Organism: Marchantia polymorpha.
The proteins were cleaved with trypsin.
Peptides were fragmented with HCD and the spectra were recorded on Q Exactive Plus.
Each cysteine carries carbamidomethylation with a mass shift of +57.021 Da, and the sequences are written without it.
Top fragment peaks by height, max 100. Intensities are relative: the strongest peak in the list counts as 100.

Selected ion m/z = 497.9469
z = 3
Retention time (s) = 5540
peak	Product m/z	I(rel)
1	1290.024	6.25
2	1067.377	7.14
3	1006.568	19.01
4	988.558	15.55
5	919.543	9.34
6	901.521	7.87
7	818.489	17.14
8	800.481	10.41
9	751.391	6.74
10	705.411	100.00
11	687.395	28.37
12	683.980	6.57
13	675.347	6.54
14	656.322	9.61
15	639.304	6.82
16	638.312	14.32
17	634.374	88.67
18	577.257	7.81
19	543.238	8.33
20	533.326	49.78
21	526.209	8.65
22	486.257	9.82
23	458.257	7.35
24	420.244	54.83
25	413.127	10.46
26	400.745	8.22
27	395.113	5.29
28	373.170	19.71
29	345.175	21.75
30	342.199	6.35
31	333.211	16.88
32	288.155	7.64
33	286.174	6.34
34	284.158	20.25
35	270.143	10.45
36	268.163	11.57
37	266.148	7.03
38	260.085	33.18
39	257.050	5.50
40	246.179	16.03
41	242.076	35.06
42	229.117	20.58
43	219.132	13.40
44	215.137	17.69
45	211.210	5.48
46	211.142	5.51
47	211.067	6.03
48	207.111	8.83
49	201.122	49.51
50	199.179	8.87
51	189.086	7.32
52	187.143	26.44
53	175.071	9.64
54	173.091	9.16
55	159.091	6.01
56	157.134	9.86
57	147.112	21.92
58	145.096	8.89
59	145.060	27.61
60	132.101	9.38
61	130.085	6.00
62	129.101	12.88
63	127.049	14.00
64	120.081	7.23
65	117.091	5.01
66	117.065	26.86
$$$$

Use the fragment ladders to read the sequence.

The 3+ precursor at m/z 497.9469 corresponds to a neutral mass of 1490.819 Da.

y series from the C-terminal end, starting value H2O + H+ (19.018):
y1 147.112: +128.094 = K
y2 246.179: +99.067 = V
y3 333.211: +87.032 = S
y4 420.244: +87.033 = S
y5 533.326: +113.082 = L/I
y6 634.374: +101.048 = T
y7 705.411: +71.037 = A
y8 818.489: +113.078 = L/I
y9 919.543: +101.054 = T
y10 1006.568: +87.025 = S
The whole peptide (MH+) lies 485.26 above the last y ion, matching a gap that this step does not resolve

b ladder as read from the N-terminus, with a proton (1.007) as the base:
b2 145.060: +144.053 = maybe G + S; order not shown
b3 260.085: +115.025 = D
b4 373.170: +113.085 = L/I
b5 486.257: +113.087 = L/I

What the steps support is {144.053}DLLSTLATLSSVK; they leave the rest open. Any L could be I.

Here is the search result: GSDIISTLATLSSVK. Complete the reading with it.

144.053: GS, 144.053 by calculation
The whole peptide comes to 1490.819 Da, against 1490.819 measured.

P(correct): 0.99
Assigned peaks:
mz,ion
705.411,y7
634.374,y6
420.244,y4
533.326,y5
201.122,int IS
242.076,b3-H2O
260.085,b3
687.395,y7-H2O
145.060,b2
117.065,a2
187.143,int TL-CO
147.112,y1
345.175,a4
229.117,int DI
373.170,b4
1006.568,y10
215.137,int TL
818.489,y8
333.211,y3
246.179,y2
988.558,y10-H2O
127.049,b2-H2O
129.101,y1-H2O
268.163,int TLA-H2O
270.143,int LSS-H2O
800.481,y8-H2O
486.257,b5
175.071,int SS
656.322,b7-H2O
919.543,y9
173.091,int AT
145.096,int AT-CO
400.745,y8-H2O²⁺
288.155,int LSS
458.257,a5
189.086,int ST
342.199,int DII
286.174,int TLA
130.085,y1-NH3